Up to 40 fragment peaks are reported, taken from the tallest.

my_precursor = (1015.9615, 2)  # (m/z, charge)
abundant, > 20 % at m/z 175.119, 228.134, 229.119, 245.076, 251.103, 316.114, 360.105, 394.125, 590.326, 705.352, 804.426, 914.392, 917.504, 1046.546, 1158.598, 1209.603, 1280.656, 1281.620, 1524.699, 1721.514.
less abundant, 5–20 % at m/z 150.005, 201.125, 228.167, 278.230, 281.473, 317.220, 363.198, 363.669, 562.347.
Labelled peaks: 175.119 (y1); 363.198 (y3); 590.326 (y5); 705.352 (y6); 804.426 (y7); 917.504 (y8); 1046.546 (y9); 1209.603 (y10); 1280.656 (y11); 1524.699 (y13); 229.119 (b2); 201.125 (a2); 228.134 (int. QV); 245.076 (int. DE); 316.114 (int. DEA); 360.105 (int. DDE); 394.125 (int. DYD)
Interpretation: IDYDDEAYEIVDQVTSR, confident, 99%
Modified residues: none
Molecular formula: C87H131N21O35
Calculated monoisotopic mass: 2029.9116 Da
Protein's organism: Madurella mycetomatis
Order not shown by the fragments: I1-D2, Y3-D4, D5-E6, Q13-V14, T15-S16

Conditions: This one is from Madurella mycetomatis. Sample conditions: strain: MM55; material: mycelia; treatment: iron limitation; time: 7 days; medium: iron-deplete yeast nitrogen base with glucose and glutamine, pH 6.5; extract: SDS lysate, FASP tryptic digest. Proteins were subjected to digestion with trypsin. The instrument in this experiment was Q Exactive; ions were fragmented by HCD.